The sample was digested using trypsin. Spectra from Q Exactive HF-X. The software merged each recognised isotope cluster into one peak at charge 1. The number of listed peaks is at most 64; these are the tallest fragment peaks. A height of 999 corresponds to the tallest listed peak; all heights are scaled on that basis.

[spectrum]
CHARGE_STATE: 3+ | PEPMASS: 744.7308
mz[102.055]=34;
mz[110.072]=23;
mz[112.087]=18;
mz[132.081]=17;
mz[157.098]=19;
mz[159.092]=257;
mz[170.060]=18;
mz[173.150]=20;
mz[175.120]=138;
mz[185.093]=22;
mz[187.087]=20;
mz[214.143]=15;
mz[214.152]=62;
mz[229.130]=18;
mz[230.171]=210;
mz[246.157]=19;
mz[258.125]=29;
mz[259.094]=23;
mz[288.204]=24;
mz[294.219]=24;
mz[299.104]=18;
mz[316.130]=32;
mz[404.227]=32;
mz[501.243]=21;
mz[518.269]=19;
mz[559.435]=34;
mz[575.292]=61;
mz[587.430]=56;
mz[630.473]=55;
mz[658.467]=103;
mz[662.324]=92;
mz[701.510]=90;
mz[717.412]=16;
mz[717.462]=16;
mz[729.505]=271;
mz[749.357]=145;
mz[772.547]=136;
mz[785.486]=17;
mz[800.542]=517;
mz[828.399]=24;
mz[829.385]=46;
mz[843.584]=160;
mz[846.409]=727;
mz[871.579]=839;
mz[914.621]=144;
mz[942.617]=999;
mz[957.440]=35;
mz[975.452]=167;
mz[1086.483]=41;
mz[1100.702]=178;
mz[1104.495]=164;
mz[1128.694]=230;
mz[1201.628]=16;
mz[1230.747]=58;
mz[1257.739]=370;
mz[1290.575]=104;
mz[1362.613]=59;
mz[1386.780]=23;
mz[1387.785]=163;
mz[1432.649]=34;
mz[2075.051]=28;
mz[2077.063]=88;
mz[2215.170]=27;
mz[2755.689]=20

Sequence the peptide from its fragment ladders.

Given a precursor m/z of 744.7308 and a charge of 3+, the neutral mass equals 2231.171 Da.

From the C-terminus, the y series, with water plus one proton (19.018) as its origin:
y1 175.120: +156.102 = R
y2 246.157: +71.037 = A
y4 404.227: +158.070 = possibly A + S, or G + T
y5 518.269: +114.042 = N
y6 575.292: +57.023 = G
y7 662.324: +87.032 = S
y8 749.357: +87.033 = S
y9 846.409: +97.052 = P
y10 975.452: +129.043 = E
y11 1104.495: +129.043 = E
y12 1290.575: +186.080 = W
y14 1432.649: +142.074 = perhaps A + A
How far from the last y ion to MH+? 799.53 = an open gap

With a proton (1.007) as the starting point, the b ladder from the N-terminus reads:
b1 587.430: +586.423 = K(+229.16) with the terminal +229.16
b2 658.467: +71.037 = A
b3 729.505: +71.038 = A
b4 800.542: +71.037 = A
b5 871.579: +71.037 = A
b6 942.617: +71.038 = A
b7 1128.694: +186.077 = W
b8 1257.739: +129.045 = E
b9 1386.780: +129.041 = E

Combined: [TMT6plex]-K[TMT6plex]AAAAAWEEPSSGN<gap 158.070>AR. These steps give only the mass of each gap.

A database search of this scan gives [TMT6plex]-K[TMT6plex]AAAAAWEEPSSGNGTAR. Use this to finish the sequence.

158.070 = GT (calculated 158.069)
The peptide's calculated mass is 2231.170 Da.

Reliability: 0.99
Marked peaks: imm. E at 102.055, imm. R-NH3 at 112.087, int. PS-CO at 157.098, imm. W at 159.092, y1 at 175.120, int. PS at 185.093, y2-NH3 at 229.130, intact tag at 230.171, y2 at 246.157, int. AW at 258.125, int. EE at 259.094, b1²⁺ at 294.219, int. WE at 316.130, y4 at 404.227, y5-NH3 at 501.243, y5 at 518.269, a1 at 559.435, y6 at 575.292, b1 at 587.430, a2 at 630.473, b2 at 658.467, y7 at 662.324, a3 at 701.510, b3 at 729.505, y8 at 749.357, a4 at 772.547, b4 at 800.542, y9-H2O at 828.399, y9-NH3 at 829.385, a5 at 843.584, y9 at 846.409, b5 at 871.579, a6 at 914.621, b6 at 942.617, y10-H2O at 957.440, y10 at 975.452, y11-H2O at 1086.483, a7 at 1100.702, y11 at 1104.495, b7 at 1128.694, b8 at 1257.739, y12 at 1290.575, b9 at 1386.780, y14 at 1432.649